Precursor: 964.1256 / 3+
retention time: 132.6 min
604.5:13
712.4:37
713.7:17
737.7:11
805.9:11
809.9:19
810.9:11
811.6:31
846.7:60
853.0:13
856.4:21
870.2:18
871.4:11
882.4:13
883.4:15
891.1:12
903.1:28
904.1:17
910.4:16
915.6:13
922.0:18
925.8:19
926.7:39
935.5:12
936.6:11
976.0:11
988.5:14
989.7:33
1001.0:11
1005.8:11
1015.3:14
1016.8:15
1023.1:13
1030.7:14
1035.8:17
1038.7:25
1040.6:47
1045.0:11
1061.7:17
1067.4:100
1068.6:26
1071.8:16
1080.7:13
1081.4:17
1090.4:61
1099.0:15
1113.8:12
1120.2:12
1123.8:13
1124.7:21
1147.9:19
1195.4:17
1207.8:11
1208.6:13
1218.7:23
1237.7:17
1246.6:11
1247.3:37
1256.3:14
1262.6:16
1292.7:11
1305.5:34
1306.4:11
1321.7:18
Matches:
1) DATAQMAILQFMSAGM(+15.99)PEVAVPVTVHC(+57.02): likely
2) DATAQMAILQFM(+15.99)SAGMPEVAVPVTVHC(+57.02): unlikely
Positional isomers that this scan does not fully resolve.
Taxon: Schizosaccharomyces pombe
Ions assigned (top candidate): y11 2+ = 604.5 | y6 = 712.4 | y7 = 811.6 | y8 = 882.4 | b17 2+ = 891.1 | b9 = 915.6 | y18 2+ = 988.5 | b20 2+ = 1040.6 | y19 2+ = 1045.0 | b21 2+ = 1090.4 | y11 = 1207.8 | b12 = 1321.7

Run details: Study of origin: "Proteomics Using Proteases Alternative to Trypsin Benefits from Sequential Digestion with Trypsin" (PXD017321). Taxonomy: Schizosaccharomyces pombe OY26. Sample details: strain: oy26; material: whole cell lysate; extract: in-gel digest with AspN. Proteins were digested with Asp-N. The instrument was LTQ Orbitrap Elite, and the fragmentation method was CID. Fragment tolerance: 0.5 m/z.